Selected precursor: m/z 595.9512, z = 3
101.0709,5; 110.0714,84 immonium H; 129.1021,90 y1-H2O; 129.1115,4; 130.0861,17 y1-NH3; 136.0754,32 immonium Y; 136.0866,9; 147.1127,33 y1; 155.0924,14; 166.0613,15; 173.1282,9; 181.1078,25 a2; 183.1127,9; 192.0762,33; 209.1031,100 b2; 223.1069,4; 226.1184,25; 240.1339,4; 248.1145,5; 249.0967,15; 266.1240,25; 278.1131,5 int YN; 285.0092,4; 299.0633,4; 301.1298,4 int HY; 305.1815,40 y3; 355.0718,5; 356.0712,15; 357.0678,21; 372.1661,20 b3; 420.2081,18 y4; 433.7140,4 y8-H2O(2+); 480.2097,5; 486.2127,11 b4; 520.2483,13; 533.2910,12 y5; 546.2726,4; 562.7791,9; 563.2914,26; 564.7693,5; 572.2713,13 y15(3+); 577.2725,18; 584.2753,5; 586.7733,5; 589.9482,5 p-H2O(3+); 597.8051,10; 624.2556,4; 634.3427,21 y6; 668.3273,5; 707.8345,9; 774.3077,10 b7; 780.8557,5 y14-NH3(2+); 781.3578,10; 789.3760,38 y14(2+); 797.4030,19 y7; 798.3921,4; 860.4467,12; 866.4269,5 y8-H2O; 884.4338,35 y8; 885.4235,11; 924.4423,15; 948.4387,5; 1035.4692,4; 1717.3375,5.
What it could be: {"AHYNSSNKSYTLN(deam)GTK": "99%"}
Modified residues: deamidation on N13
Theoretical neutral mass: 1784.8329 Da
Matched intensity: 61%
Cleavages seen: 12 of 15
Protein match: Glutaryl-CoA dehydrogenase, mitochondrial (GCDH, Q92947)
Species: Homo sapiens
Neutral mass: 1784.832 Da
Residues whose order the peaks leave open: S5-N7, G14-T15

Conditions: Sample organism: Homo sapiens. Digestion protease: trypsin. The peptide ions were fragmented by HCD.